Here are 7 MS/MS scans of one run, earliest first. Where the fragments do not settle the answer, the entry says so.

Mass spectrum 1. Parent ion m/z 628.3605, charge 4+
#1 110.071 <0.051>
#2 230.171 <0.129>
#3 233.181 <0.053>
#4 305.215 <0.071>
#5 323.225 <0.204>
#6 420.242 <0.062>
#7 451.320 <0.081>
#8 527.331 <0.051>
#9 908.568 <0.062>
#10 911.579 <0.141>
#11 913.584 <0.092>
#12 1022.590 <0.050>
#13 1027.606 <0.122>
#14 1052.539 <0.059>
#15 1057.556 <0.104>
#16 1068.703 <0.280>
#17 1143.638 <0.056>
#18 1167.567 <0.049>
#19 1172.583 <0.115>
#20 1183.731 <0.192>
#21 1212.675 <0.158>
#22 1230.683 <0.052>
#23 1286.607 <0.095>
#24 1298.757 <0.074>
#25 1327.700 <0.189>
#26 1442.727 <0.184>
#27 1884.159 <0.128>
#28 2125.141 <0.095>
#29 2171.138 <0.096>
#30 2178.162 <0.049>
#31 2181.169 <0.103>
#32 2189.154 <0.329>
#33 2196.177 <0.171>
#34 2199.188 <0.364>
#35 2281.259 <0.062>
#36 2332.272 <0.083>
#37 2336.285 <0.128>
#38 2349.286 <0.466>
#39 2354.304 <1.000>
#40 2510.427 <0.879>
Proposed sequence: [TMTpro]-DK[TMTpro]TSGDN[Deamidated]DGQK[TMTpro]K[TMTpro] (0.85)
Share of listed intensity explained: 32%; Neutral mass: 2509.413 Da
Fragment matches:
#1 110.071 <0.051> <?>
#2 230.171 <0.129> <?>
#3 233.181 <0.053> <?>
#4 305.215 <0.071> <cleaved tag>
#5 323.225 <0.204> <?>
#6 420.242 <0.062> <b1>
#7 451.320 <0.081> <y1>
#8 527.331 <0.051> <?>
#9 908.568 <0.062> <?>
#10 911.579 <0.141> <?>
#11 913.584 <0.092> <?>
#12 1022.590 <0.050> <?>
#13 1027.606 <0.122> <?>
#14 1052.539 <0.059> <?>
#15 1057.556 <0.104> <?>
#16 1068.703 <0.280> <y4>
#17 1143.638 <0.056> <?>
#18 1167.567 <0.049> <?>
#19 1172.583 <0.115> <?>
#20 1183.731 <0.192> <y5>
#21 1212.675 <0.158> <b6>
#22 1230.683 <0.052> <?>
#23 1286.607 <0.095> <?>
#24 1298.757 <0.074> <y6>
#25 1327.700 <0.189> <b7>
#26 1442.727 <0.184> <b8>
#27 1884.159 <0.128> <?>
#28 2125.141 <0.095> <?>
#29 2171.138 <0.096> <?>
#30 2178.162 <0.049> <?>
#31 2181.169 <0.103> <?>
#32 2189.154 <0.329> <?>
#33 2196.177 <0.171> <?>
#34 2199.188 <0.364> <?>
#35 2281.259 <0.062> <?>
#36 2332.272 <0.083> <?>
#37 2336.285 <0.128> <?>
#38 2349.286 <0.466> <?>
#39 2354.304 <1.000> <?>
#40 2510.427 <0.879> <precursor>

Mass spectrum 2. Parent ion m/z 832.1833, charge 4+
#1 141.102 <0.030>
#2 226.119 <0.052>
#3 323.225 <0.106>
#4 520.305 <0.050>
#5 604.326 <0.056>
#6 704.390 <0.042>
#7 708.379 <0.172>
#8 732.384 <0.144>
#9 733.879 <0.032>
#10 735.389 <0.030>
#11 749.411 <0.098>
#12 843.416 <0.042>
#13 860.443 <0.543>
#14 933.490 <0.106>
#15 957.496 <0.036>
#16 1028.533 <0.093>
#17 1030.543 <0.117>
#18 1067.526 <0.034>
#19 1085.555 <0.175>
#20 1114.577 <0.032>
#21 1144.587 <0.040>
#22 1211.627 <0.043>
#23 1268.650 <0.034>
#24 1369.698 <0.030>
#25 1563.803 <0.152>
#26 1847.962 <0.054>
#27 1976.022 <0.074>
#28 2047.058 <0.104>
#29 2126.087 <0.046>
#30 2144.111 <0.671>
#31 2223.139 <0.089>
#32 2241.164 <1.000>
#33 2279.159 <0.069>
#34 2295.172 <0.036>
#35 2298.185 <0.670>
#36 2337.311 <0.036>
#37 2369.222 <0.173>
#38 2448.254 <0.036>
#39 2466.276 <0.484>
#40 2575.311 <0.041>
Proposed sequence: [TMTpro]-QTSQQ[Ammonia-loss]PAGPPAQQRPPPQGGPPQPGPGPQR (0.45) or [TMTpro]-Q[Ammonia-loss]TSQQPAGPPAQQRPPPQGGPPQPGPGPQR (0.25) or [TMTpro]-QTSQ[Ammonia-loss]QPAGPPAQQRPPPQGGPPQPGPGPQR (0.05)
Same sequence; the site is what is uncertain.
Neutral mass: 3324.704 Da
Fragment matches for the first candidate:
#1 141.102 <0.030> <?>
#2 226.119 <0.052> <internal-PQ>
#3 323.225 <0.106> <?>
#4 520.305 <0.050> <?>
#5 604.326 <0.056> <b3-NH3>
#6 704.390 <0.042> <?>
#7 708.379 <0.172> <y7>
#8 732.384 <0.144> <b4-NH3>
#9 733.879 <0.032> <y15²⁺>
#10 735.389 <0.030> <?>
#11 749.411 <0.098> <b4>
#12 843.416 <0.042> <b5-NH3>
#13 860.443 <0.543> <b5>
#14 933.490 <0.106> <y9>
#15 957.496 <0.036> <b6>
#16 1028.533 <0.093> <b7>
#17 1030.543 <0.117> <y10>
#18 1067.526 <0.034> <?>
#19 1085.555 <0.175> <b8>
#20 1114.577 <0.032> <?>
#21 1144.587 <0.040> <y12>
#22 1211.627 <0.043> <?>
#23 1268.650 <0.034> <?>
#24 1369.698 <0.030> <y14>
#25 1563.803 <0.152> <y16>
#26 1847.962 <0.054> <y18>
#27 1976.022 <0.074> <y19>
#28 2047.058 <0.104> <y20>
#29 2126.087 <0.046> <?>
#30 2144.111 <0.671> <y21>
#31 2223.139 <0.089> <?>
#32 2241.164 <1.000> <y22>
#33 2279.159 <0.069> <b20-NH3>
#34 2295.172 <0.036> <?>
#35 2298.185 <0.670> <y23>
#36 2337.311 <0.036> <?>
#37 2369.222 <0.173> <y24>
#38 2448.254 <0.036> <?>
#39 2466.276 <0.484> <y25>
#40 2575.311 <0.041> <?>

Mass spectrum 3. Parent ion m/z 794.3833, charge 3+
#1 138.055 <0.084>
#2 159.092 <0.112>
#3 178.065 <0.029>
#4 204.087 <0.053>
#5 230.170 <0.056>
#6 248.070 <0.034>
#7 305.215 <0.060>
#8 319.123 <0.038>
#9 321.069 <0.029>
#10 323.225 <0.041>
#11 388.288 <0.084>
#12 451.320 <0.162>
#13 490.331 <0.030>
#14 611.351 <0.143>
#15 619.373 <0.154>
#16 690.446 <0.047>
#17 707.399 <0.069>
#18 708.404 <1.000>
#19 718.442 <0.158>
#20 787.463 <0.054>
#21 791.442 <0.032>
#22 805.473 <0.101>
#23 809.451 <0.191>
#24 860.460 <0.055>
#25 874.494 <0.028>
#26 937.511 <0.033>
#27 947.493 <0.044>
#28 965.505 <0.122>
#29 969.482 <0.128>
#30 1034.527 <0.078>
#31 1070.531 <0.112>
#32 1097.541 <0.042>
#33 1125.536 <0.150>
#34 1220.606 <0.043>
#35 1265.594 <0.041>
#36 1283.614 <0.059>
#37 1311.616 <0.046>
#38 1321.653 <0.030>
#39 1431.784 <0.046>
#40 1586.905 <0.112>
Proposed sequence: K[TMTpro]GEVSC[Carbamidomethyl]C[Carbamidomethyl]WTC[Carbamidomethyl]TPC[Carbamidomethyl]K[TMTpro] (0.95) or [TMTpro]-KGEVSC[Carbamidomethyl]C[Carbamidomethyl]WTC[Carbamidomethyl]TPC[Carbamidomethyl]K[TMTpro] (0.05)
Same sequence; the site is what is uncertain.
Share of listed intensity explained: 77%; Neutral mass: 2380.128 Da
Fragment matches for the first candidate:
#1 138.055 <0.084> <?>
#2 159.092 <0.112> <imm. W>
#3 178.065 <0.029> <?>
#4 204.087 <0.053> <?>
#5 230.170 <0.056> <?>
#6 248.070 <0.034> <internal-SC[Carbamidomethyl]>
#7 305.215 <0.060> <cleaved tag>
#8 319.123 <0.038> <?>
#9 321.069 <0.029> <internal-C[Carbamidomethyl]C[Carbamidomethyl]>
#10 323.225 <0.041> <?>
#11 388.288 <0.084> <?>
#12 451.320 <0.162> <y1>
#13 490.331 <0.030> <b2>
#14 611.351 <0.143> <y2>
#15 619.373 <0.154> <b3>
#16 690.446 <0.047> <a4>
#17 707.399 <0.069> <?>
#18 708.404 <1.000> <y3>
#19 718.442 <0.158> <b4>
#20 787.463 <0.054> <b5-H2O>
#21 791.442 <0.032> <y4-H2O>
#22 805.473 <0.101> <b5>
#23 809.451 <0.191> <y4>
#24 860.460 <0.055> <?>
#25 874.494 <0.028> <?>
#26 937.511 <0.033> <a6>
#27 947.493 <0.044> <b6-H2O>
#28 965.505 <0.122> <b6>
#29 969.482 <0.128> <y5>
#30 1034.527 <0.078> <?>
#31 1070.531 <0.112> <y6>
#32 1097.541 <0.042> <a7>
#33 1125.536 <0.150> <b7>
#34 1220.606 <0.043> <?>
#35 1265.594 <0.041> <?>
#36 1283.614 <0.059> <a8>
#37 1311.616 <0.046> <b8>
#38 1321.653 <0.030> <?>
#39 1431.784 <0.046> <?>
#40 1586.905 <0.112> <?>

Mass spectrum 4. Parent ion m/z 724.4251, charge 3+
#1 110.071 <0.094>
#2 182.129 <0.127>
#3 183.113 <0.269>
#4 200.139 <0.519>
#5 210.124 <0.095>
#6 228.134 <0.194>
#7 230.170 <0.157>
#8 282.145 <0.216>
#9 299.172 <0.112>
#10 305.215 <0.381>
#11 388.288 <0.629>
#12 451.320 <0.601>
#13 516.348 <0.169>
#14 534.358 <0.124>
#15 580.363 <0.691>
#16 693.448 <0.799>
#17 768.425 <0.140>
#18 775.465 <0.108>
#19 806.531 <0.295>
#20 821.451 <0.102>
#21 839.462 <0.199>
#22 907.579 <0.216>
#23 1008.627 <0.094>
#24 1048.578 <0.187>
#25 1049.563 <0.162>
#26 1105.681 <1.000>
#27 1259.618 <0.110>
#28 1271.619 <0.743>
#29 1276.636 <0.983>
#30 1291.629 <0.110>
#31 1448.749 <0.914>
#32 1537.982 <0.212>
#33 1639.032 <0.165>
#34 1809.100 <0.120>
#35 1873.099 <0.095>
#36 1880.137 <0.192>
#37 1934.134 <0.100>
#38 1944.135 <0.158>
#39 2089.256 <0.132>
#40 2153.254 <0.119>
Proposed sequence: QVASM[Oxidation]TK[TMTpro]PTTIIEK[TMTpro] (0.99)
Share of listed intensity explained: 59%; Neutral mass: 2170.253 Da
Fragment matches:
#1 110.071 <0.094> <?>
#2 182.129 <0.127> <?>
#3 183.113 <0.269> <?>
#4 200.139 <0.519> <a2>
#5 210.124 <0.095> <b2-H2O>
#6 228.134 <0.194> <b2>
#7 230.170 <0.157> <?>
#8 282.145 <0.216> <b3-NH3>
#9 299.172 <0.112> <b3>
#10 305.215 <0.381> <cleaved tag>
#11 388.288 <0.629> <?>
#12 451.320 <0.601> <y1>
#13 516.348 <0.169> <internal-TK[TMTpro]-H2O>
#14 534.358 <0.124> <internal-TK[TMTpro]>
#15 580.363 <0.691> <y2>
#16 693.448 <0.799> <y3>
#17 768.425 <0.140> <internal-SM[Oxidation]TK[TMTpro]>
#18 775.465 <0.108> <?>
#19 806.531 <0.295> <y4>
#20 821.451 <0.102> <?>
#21 839.462 <0.199> <?>
#22 907.579 <0.216> <y5>
#23 1008.627 <0.094> <y6>
#24 1048.578 <0.187> <b7-H2O>
#25 1049.563 <0.162> <b7-NH3>
#26 1105.681 <1.000> <y7>
#27 1259.618 <0.110> <?>
#28 1271.619 <0.743> <?>
#29 1276.636 <0.983> <?>
#30 1291.629 <0.110> <?>
#31 1448.749 <0.914> <?>
#32 1537.982 <0.212> <y8>
#33 1639.032 <0.165> <y9>
#34 1809.100 <0.120> <y11-CH4SO>
#35 1873.099 <0.095> <y11>
#36 1880.137 <0.192> <y12-CH4SO>
#37 1934.134 <0.100> <?>
#38 1944.135 <0.158> <y12>
#39 2089.256 <0.132> <?>
#40 2153.254 <0.119> <?>

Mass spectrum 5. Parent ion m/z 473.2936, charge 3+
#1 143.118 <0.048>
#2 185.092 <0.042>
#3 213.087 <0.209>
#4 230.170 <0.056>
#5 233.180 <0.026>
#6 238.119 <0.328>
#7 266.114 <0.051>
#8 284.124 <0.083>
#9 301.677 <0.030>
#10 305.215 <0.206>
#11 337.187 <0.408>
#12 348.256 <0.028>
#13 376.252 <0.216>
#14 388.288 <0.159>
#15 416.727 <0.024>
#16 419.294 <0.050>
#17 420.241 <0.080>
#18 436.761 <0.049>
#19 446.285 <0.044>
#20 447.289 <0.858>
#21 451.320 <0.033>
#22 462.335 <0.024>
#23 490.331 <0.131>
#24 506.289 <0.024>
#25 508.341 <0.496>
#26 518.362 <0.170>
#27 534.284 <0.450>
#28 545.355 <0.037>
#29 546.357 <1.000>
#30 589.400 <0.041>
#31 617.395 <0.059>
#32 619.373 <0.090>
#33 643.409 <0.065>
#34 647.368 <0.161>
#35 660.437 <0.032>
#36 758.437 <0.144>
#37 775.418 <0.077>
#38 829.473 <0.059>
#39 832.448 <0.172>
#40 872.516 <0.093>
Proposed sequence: unknown
Neutral mass: 1416.859 Da

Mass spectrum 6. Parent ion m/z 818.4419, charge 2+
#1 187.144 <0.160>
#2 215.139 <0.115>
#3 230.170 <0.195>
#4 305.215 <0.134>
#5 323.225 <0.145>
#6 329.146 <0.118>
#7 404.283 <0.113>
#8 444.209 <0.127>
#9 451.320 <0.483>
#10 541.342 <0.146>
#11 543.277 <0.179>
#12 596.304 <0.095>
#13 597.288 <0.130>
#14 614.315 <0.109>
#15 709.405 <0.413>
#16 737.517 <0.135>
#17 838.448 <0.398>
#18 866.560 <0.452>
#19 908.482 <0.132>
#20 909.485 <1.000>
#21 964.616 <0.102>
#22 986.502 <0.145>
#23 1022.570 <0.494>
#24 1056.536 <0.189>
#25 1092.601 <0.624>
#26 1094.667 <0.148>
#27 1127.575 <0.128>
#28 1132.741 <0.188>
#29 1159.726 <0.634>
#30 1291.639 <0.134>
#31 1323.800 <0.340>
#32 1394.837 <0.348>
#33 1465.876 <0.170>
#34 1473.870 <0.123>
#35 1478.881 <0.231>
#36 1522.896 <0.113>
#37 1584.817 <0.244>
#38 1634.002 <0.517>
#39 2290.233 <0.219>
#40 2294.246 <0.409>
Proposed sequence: TLDNVAIAEEEK[TMTpro] (0.99)
Share of listed intensity explained: 38%; Neutral mass: 1634.869 Da
Fragment matches:
#1 187.144 <0.160> <a2>
#2 215.139 <0.115> <b2>
#3 230.170 <0.195> <?>
#4 305.215 <0.134> <cleaved tag>
#5 323.225 <0.145> <?>
#6 329.146 <0.118> <internal-DNV>
#7 404.283 <0.113> <?>
#8 444.209 <0.127> <b4>
#9 451.320 <0.483> <y1>
#10 541.342 <0.146> <?>
#11 543.277 <0.179> <b5>
#12 596.304 <0.095> <b6-H2O>
#13 597.288 <0.130> <b6-NH3>
#14 614.315 <0.109> <b6>
#15 709.405 <0.413> <y3>
#16 737.517 <0.135> <?>
#17 838.448 <0.398> <y4>
#18 866.560 <0.452> <?>
#19 908.482 <0.132> <?>
#20 909.485 <1.000> <y5>
#21 964.616 <0.102> <?>
#22 986.502 <0.145> <?>
#23 1022.570 <0.494> <y6>
#24 1056.536 <0.189> <?>
#25 1092.601 <0.624> <?>
#26 1094.667 <0.148> <?>
#27 1127.575 <0.128> <?>
#28 1132.741 <0.188> <?>
#29 1159.726 <0.634> <?>
#30 1291.639 <0.134> <?>
#31 1323.800 <0.340> <?>
#32 1394.837 <0.348> <?>
#33 1465.876 <0.170> <?>
#34 1473.870 <0.123> <?>
#35 1478.881 <0.231> <?>
#36 1522.896 <0.113> <?>
#37 1584.817 <0.244> <?>
#38 1634.002 <0.517> <?>
#39 2290.233 <0.219> <?>
#40 2294.246 <0.409> <?>

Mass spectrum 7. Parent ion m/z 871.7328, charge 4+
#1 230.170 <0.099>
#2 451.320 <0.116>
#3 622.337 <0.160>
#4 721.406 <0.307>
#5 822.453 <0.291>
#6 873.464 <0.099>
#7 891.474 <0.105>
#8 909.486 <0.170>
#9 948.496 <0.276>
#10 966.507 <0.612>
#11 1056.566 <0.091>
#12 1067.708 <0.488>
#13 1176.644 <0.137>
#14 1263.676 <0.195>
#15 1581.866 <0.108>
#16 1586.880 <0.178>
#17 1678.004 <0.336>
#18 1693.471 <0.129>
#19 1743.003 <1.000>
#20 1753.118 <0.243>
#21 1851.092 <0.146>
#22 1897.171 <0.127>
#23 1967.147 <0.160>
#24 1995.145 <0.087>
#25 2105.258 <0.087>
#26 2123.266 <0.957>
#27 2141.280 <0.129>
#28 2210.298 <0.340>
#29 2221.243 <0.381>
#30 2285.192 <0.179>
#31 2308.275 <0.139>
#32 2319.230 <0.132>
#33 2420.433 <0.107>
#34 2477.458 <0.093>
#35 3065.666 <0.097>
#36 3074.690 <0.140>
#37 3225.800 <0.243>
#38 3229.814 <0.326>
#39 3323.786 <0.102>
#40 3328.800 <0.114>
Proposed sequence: [TMTpro]-TESVTSGPLSPEGSPSK[TMTpro]S[Phospho]PSK[TMTpro]K[TMTpro] (0.85) or [TMTpro]-TESVTSGPLSPEGSPS[Phospho]K[TMTpro]SPSK[TMTpro]K[TMTpro] (0.10)
Same sequence; the site is what is uncertain.
Share of listed intensity explained: 61%; Neutral mass: 3482.902 Da
Fragment matches for the first candidate:
#1 230.170 <0.099> <?>
#2 451.320 <0.116> <y1>
#3 622.337 <0.160> <b3>
#4 721.406 <0.307> <b4>
#5 822.453 <0.291> <b5>
#6 873.464 <0.099> <?>
#7 891.474 <0.105> <b6-H2O>
#8 909.486 <0.170> <b6>
#9 948.496 <0.276> <b7-H2O>
#10 966.507 <0.612> <b7>
#11 1056.566 <0.091> <?>
#12 1067.708 <0.488> <y4>
#13 1176.644 <0.137> <b9>
#14 1263.676 <0.195> <b10>
#15 1581.866 <0.108> <?>
#16 1586.880 <0.178> <?>
#17 1678.004 <0.336> <?>
#18 1693.471 <0.129> <?>
#19 1743.003 <1.000> <?>
#20 1753.118 <0.243> <y8-H3PO4>
#21 1851.092 <0.146> <y8>
#22 1897.171 <0.127> <y10-H3PO4>
#23 1967.147 <0.160> <?>
#24 1995.145 <0.087> <y10>
#25 2105.258 <0.087> <?>
#26 2123.266 <0.957> <y12-H3PO4>
#27 2141.280 <0.129> <?>
#28 2210.298 <0.340> <y13-H3PO4>
#29 2221.243 <0.381> <y12>
#30 2285.192 <0.179> <?>
#31 2308.275 <0.139> <y13>
#32 2319.230 <0.132> <b18-H3PO4>
#33 2420.433 <0.107> <y15-H3PO4>
#34 2477.458 <0.093> <y16-H3PO4>
#35 3065.666 <0.097> <?>
#36 3074.690 <0.140> <?>
#37 3225.800 <0.243> <?>
#38 3229.814 <0.326> <?>
#39 3323.786 <0.102> <?>
#40 3328.800 <0.114> <?>

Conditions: Sample from Rattus norvegicus. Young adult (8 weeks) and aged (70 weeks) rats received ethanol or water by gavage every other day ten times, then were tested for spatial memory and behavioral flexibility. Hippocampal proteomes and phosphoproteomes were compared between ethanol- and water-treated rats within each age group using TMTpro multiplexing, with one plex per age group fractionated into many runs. Conditions of this sample: material: hippocampus; time: young adult (8 weeks old at start); tmt mix: ethanol gavage and water gavage rats; fraction: 3. The digesting enzyme was trypsin. Acquired on Q Exactive HF.